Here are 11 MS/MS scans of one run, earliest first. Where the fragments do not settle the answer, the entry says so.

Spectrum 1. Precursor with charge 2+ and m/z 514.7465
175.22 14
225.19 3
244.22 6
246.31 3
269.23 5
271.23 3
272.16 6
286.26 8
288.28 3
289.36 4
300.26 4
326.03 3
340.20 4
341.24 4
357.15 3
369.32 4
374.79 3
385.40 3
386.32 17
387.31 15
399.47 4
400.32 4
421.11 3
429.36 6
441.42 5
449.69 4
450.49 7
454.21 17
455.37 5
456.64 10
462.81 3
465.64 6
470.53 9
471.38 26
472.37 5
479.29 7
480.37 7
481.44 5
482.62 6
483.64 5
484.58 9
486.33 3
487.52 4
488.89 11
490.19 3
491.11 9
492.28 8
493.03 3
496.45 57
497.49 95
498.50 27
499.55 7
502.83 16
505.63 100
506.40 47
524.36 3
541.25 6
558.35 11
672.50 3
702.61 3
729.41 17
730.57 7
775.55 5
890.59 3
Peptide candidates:
* NGQGNSPQAR [0.70]
* another sequence or form [0.30]
Matched peaks: y1 at 175.22 | y2 at 246.31 | a3 at 272.16 | b3 at 300.26 | b4-NH3 at 340.20 | b4 at 357.15 | y8^2 at 429.36 | y4 at 471.38 | y4 M+1 at 472.37 | parent-H2O^2 at 505.63 | b6-NH3 at 541.25 | y5 or b6 at 558.35 | y6 at 672.50 | y7 at 729.41 | y7 M+1 at 730.57

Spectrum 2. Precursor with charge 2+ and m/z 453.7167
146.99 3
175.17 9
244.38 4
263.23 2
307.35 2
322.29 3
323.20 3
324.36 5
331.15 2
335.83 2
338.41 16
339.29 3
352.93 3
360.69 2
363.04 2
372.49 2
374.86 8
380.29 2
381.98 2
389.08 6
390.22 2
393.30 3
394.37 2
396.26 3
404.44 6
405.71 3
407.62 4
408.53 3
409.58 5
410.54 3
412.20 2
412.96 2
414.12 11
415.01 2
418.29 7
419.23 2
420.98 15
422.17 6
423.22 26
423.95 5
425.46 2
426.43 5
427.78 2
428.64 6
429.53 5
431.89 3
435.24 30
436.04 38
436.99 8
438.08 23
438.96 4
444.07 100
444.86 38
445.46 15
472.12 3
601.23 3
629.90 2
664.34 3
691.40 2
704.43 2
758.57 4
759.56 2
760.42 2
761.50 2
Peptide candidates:
* GTM[+15.9949]EPVEK [0.35]
* another sequence or form [0.65]
Matched peaks: y1 at 146.99 | b4 at 435.24 | y5 at 601.23

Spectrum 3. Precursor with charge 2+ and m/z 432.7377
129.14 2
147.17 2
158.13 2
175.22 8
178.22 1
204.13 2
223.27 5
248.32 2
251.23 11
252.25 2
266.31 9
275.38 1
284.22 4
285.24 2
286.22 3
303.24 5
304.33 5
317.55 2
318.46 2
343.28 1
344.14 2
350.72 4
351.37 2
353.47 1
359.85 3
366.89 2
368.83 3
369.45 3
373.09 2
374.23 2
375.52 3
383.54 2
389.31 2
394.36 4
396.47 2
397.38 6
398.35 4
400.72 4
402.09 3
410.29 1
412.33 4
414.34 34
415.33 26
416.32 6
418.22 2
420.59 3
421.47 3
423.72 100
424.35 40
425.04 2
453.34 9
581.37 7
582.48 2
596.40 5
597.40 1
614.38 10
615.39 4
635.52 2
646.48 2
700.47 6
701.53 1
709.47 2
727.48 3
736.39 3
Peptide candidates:
* HISDKHK [0.70]
* another sequence or form [0.30]
Matched peaks: y1 at 147.17 | a2 at 223.27 | b2 at 251.23 | y2-H2O at 266.31 | y2 at 284.22 | y3-H2O at 394.36 | y3 at 412.33 | parent-H2O^2 at 423.72 | b4 at 453.34 | b5 at 581.37 | b5 M+1 at 582.48 | y5-H2O at 596.40 | y5 at 614.38 | y5 M+1 at 615.39 | b6-H2O at 700.47 | b6-H2O M+1 at 701.53 | y6 at 727.48

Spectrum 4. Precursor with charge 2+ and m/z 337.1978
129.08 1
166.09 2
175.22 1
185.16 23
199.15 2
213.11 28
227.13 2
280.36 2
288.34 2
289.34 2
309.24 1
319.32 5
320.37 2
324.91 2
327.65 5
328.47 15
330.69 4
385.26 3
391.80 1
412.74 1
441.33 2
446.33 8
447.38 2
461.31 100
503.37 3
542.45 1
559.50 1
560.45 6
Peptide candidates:
* LVGDAAK [0.55]
* another sequence or form [0.45]
Matched peaks: a2 at 185.16 | b2 at 213.11 | parent-H2O^2 at 328.47 | b4 at 385.26 | y5 at 461.31 | y6 at 560.45

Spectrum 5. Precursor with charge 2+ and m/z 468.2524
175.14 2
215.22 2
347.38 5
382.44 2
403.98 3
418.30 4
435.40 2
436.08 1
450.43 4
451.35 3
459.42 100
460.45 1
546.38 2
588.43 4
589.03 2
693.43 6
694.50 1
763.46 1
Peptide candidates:
* EIFKNER [0.90]
Mass error: +3.2 ppm
Bonds covered: 5 of 6
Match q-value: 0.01
Species: Magallana gigas
Matched peaks: y1 at 175.14 | a2 at 215.22 | y5^2 at 347.38 | y6^2 at 403.98 | y3 at 418.30 | parent-H2O^2 at 459.42 | y4 at 546.38 | y5 at 693.43 | y5 M+1 at 694.50

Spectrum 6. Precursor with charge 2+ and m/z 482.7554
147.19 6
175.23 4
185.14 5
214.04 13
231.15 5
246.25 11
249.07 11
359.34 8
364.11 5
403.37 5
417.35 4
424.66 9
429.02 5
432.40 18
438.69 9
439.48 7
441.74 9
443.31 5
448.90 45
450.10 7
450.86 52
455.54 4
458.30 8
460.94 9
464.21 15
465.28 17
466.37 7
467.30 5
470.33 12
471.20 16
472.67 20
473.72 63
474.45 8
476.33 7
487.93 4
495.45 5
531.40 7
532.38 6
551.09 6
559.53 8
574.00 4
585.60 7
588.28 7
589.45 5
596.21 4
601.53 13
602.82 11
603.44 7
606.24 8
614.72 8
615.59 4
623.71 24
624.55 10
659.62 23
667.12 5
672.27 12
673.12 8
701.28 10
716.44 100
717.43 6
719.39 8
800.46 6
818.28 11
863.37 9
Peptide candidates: no confident match

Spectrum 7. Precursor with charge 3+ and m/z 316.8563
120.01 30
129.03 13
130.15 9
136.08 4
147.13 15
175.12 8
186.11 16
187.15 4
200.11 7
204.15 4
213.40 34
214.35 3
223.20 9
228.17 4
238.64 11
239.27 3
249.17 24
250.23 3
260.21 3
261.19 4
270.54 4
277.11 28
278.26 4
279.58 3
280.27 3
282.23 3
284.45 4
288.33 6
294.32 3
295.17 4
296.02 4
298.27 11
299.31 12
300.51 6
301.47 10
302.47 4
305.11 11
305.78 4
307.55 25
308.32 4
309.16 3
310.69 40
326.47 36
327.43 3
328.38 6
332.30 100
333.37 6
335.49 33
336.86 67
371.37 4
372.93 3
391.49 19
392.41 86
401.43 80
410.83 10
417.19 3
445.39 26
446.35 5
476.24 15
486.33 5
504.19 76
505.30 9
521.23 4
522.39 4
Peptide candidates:
* FENILGKK [0.85]
* another sequence or form [0.15]
Mass error: +3.2 ppm
Bonds covered: 5 of 7
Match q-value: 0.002
Matched peaks: F immonium at 120.01 | y1 at 147.13 | y4^2 at 223.20 | a2 at 249.17 | b2 at 277.11 | y3 at 332.30 | y6^2 at 336.86 | y7^2 at 401.43 | y4 at 445.39 | y4 M+1 at 446.35 | b4 at 504.19 | b4 M+1 at 505.30

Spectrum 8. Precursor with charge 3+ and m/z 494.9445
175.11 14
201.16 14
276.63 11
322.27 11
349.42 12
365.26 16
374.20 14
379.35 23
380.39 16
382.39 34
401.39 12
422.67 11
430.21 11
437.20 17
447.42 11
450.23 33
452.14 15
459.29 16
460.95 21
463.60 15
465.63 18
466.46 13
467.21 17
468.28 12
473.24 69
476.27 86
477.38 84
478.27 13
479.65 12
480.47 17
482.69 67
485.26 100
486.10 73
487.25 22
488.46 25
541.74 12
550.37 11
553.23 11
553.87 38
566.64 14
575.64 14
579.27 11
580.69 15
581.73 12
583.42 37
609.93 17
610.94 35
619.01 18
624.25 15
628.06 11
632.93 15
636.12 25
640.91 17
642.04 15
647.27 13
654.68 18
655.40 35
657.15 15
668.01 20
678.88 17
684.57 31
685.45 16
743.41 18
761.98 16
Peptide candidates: no peptide assigned

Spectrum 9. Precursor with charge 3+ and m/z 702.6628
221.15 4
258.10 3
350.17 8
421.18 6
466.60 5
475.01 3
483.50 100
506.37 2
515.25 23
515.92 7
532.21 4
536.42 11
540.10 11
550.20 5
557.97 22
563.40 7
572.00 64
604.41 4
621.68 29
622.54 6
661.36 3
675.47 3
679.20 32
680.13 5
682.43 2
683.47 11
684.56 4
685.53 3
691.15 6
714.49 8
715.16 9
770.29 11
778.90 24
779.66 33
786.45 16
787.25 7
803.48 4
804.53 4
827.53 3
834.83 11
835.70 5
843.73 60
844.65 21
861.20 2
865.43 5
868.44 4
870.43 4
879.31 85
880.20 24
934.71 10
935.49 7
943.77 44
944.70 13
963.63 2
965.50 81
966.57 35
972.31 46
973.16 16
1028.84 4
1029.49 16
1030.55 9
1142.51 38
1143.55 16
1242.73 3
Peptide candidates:
* YGEAEEANYFKQANELTK with an M+1 precursor [0.90]
Bonds covered: 10 of 17
Matched peaks: b2 at 221.15 | b3 at 350.17 | b4 at 421.18 | b5-H2O at 532.21 | y9^2 at 540.10 | b5 at 550.20 | y5 at 604.41 | y10^2 at 621.68 | b6-H2O at 661.36 | y6 at 675.47 | b6 at 679.20 | b6 M+1 at 680.13 | y7-NH3 at 786.45 | y7 at 803.48

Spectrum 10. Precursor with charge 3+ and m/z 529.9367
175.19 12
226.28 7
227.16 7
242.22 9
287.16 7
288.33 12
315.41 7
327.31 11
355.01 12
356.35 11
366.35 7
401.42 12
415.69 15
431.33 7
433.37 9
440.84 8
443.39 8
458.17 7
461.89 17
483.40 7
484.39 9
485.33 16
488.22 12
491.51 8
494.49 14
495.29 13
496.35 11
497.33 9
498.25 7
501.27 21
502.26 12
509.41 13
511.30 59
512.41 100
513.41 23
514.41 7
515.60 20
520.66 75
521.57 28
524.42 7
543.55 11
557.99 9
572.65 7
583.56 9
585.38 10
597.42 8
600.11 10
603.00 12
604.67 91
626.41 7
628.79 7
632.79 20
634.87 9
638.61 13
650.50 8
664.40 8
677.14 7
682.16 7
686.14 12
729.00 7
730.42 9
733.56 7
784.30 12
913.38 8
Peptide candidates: no confident match

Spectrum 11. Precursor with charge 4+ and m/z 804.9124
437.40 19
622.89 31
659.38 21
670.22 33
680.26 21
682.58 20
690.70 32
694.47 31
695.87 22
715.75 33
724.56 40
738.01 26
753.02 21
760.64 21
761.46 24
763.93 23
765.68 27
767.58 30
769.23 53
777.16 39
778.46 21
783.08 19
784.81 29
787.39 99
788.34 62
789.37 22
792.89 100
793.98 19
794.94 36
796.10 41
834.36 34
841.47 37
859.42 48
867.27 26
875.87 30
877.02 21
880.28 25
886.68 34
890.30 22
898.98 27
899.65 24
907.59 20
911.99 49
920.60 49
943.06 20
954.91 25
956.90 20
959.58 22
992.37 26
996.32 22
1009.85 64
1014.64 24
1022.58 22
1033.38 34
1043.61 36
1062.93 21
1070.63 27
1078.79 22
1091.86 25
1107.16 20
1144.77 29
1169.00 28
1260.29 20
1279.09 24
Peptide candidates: no confident match

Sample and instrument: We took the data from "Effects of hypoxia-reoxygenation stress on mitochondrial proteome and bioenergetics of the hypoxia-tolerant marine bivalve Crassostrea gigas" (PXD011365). The sample derives from Magallana gigas. Recorded for this sample: material: gill mitochondria. The peptides result from digestion with trypsin. Fragmentation | CID. Fragment masses are of low resolution, good to about 0.5 m/z.